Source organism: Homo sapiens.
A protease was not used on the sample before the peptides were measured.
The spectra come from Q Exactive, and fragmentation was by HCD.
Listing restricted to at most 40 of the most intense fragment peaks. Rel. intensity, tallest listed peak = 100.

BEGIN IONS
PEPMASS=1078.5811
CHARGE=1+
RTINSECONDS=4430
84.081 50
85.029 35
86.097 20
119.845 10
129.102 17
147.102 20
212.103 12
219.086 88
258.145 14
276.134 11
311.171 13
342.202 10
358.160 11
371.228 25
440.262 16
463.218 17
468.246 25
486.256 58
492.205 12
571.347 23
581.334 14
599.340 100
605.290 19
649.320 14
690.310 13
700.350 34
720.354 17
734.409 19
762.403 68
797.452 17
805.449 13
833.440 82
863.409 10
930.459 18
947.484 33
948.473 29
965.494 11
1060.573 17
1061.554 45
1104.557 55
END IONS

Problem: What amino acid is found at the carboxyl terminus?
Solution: Leucine or isoleucine, L/I.

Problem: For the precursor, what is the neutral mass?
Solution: 1077.574 Da, obtained as 1 × (m/z − 1.00728).

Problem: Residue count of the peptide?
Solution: 9 residues long.

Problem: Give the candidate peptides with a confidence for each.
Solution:
1. KEIDIYANL - 99%

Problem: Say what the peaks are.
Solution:
599.34 → b5
833.44 → b7
762.40 → b6
486.26 → b4
84.08 → Imm-K-NH3
1061.55 → precursor-NH3
947.48 → b8
371.23 → b3
468.25 → b4-H2O
571.35 → a5
86.10 → Imm-L/I
734.41 → a6
930.46 → b8-NH3
463.22 → y4-NH3
1060.57 → precursor-H2O
581.33 → b5-H2O
258.15 → b2
805.45 → a7
358.16 → internal EID
342.20 → internal IDI

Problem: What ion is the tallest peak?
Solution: The peak at m/z 599.340 belongs to b5, i.e. the first 5 residues (KEIDI), charge 1+.

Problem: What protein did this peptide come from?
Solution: UPF0547 protein C16orf87 (C16orf87, Q6PH81), residues 120 to 128.